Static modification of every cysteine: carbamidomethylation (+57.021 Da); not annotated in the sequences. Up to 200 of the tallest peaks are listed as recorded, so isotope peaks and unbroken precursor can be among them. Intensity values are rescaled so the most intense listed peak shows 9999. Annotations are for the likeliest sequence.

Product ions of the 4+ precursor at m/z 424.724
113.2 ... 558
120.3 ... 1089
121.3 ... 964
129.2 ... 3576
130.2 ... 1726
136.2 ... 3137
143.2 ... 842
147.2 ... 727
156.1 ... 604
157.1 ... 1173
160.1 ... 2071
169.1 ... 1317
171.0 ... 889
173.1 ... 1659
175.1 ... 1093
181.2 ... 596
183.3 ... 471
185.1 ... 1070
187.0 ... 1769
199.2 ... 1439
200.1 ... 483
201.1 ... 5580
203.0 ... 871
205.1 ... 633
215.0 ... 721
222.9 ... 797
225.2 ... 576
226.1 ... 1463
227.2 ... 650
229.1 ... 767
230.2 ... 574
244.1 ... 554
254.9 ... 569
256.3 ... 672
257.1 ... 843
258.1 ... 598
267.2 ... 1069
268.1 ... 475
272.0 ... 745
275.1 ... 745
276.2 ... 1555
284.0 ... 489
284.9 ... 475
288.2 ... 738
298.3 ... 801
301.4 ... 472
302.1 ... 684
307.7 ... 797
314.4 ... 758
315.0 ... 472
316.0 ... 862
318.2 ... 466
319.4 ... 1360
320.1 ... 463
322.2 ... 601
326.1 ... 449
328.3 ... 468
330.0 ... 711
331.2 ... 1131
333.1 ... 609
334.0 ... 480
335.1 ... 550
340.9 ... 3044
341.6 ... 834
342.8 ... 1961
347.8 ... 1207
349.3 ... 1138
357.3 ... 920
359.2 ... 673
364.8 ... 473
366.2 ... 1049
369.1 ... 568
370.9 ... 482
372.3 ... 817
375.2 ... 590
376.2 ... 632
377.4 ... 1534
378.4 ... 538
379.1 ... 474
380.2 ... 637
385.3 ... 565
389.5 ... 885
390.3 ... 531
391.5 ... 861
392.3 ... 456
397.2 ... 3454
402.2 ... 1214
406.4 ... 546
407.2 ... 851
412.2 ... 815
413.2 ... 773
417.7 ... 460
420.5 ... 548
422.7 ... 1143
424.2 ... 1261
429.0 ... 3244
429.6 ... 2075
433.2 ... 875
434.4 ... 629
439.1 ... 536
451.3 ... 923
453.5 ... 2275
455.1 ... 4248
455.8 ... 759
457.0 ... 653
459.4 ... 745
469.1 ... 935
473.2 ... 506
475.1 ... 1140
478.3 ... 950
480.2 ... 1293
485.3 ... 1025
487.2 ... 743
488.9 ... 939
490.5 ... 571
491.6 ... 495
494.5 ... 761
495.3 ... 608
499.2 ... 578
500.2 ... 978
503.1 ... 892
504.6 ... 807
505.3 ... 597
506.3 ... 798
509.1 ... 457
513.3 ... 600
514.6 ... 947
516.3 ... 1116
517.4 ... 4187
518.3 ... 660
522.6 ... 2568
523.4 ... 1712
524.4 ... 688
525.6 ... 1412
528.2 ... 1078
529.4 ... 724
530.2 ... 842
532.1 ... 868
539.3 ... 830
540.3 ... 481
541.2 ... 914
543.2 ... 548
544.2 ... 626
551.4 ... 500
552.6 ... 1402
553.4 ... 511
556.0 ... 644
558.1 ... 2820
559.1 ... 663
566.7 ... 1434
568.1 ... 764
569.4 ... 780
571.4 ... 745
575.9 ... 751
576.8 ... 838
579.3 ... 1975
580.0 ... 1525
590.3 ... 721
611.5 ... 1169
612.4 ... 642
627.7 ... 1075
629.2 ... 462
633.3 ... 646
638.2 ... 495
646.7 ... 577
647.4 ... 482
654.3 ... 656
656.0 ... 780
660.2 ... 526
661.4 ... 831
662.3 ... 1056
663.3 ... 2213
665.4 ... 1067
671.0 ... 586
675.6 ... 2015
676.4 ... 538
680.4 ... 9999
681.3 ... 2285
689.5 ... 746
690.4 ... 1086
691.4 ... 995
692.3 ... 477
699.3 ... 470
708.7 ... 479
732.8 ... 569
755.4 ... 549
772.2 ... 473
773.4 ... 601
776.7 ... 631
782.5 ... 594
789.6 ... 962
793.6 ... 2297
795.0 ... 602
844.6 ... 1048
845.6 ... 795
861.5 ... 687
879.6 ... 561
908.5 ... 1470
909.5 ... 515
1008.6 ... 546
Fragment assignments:
  147.2 y1 +K
  402.2 y3 +RV
  517.4 y4 +D
  680.4 y5 +Y
  340.9 y5^2
  793.6 y6 +L
  397.2 y6^2
  908.5 y7 +D
  455.1 y7^2
  504.6 y8^2 +V
  611.5 y10^2 +DV
  675.6 y11^2 +K
  129.2 y1-H2O
  136.2 Y immonium
  518.3 y4 isotope
  681.3 y5 isotope
  909.5 y7 isotope
Likeliest peptide: MTNKDVVDLYDRVK
Match confidence: near certain
Modified residues: none; Formula: C73H122N20O24S; Bond coverage: 9 of 13; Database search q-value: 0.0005; Precursor neutral mass: 1694.867 Da

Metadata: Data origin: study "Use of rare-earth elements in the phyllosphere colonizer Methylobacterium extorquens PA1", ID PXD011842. The sample is from Methylorubrum extorquens PA1. Recorded for this sample: strain: PA1; material: bacterial cells. The proteins had been digested by trypsin. Acquired on Orbitrap Fusion with HCD. The fragment scans are low resolution (about ±0.5 m/z).